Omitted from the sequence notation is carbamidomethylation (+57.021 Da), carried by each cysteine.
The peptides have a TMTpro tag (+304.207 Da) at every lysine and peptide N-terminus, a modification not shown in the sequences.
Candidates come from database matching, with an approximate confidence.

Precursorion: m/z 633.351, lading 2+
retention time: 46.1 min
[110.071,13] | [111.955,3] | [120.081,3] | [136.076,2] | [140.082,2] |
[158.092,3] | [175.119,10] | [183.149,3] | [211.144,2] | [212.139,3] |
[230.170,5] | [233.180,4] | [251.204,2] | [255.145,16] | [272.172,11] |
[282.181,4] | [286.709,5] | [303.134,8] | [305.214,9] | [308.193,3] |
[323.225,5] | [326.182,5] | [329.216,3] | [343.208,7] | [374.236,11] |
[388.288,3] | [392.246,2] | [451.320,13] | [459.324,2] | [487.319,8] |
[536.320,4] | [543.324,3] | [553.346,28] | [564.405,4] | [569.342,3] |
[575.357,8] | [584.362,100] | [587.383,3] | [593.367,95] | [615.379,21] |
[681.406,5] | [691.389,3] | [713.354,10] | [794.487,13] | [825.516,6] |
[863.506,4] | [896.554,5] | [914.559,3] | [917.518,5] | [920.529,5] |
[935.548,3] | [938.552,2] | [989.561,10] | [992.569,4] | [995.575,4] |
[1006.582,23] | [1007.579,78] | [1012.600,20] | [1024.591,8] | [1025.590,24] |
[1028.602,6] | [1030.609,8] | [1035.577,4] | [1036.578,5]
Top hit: S(ph)LQPLAPR
Probability correct: 0.99
Theoretical neutral mass: 1264.6865 Da
Matched intensity: 38%
Bonds covered: 6 of 7
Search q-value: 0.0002
From protein: Major vault protein (MVP, Q14764)
Explained peaks:
- 175.12: y1
- 272.17: y2
- 343.21: y3
- 553.35: y5
- 681.41: y6
- 794.49: y7
- 713.35: b3
- 158.09: y1-NH3
- 255.15: y2-NH3
- 326.18: y3-NH3
- 536.32: y5-NH3
- 487.32: b2-H3PO4
- 615.38: b3-H3PO4
- 825.52: b5-H3PO4
- 896.55: b6-H3PO4
- 584.36: prec-H3PO4++
- 282.18: int(PLA)
- 305.21: whole tag

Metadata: The sample was obtained from Homo sapiens. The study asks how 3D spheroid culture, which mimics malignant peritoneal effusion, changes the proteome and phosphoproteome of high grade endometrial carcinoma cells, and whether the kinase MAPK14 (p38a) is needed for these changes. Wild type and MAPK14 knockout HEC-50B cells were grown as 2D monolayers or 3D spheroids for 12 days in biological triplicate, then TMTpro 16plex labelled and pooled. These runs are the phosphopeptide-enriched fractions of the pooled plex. Recorded for this sample: strain: HEC-50B; material: cells; time: 12 days culture; extract: phosphopeptides (Fe-NTA enrichment); mixed conditions: wild type and MAPK14 knockout, 2D monolayer and 3D spheroid; fraction: 4. The protease here was trypsin. MS/MS on Orbitrap Exploris 480, fragmentation by HCD.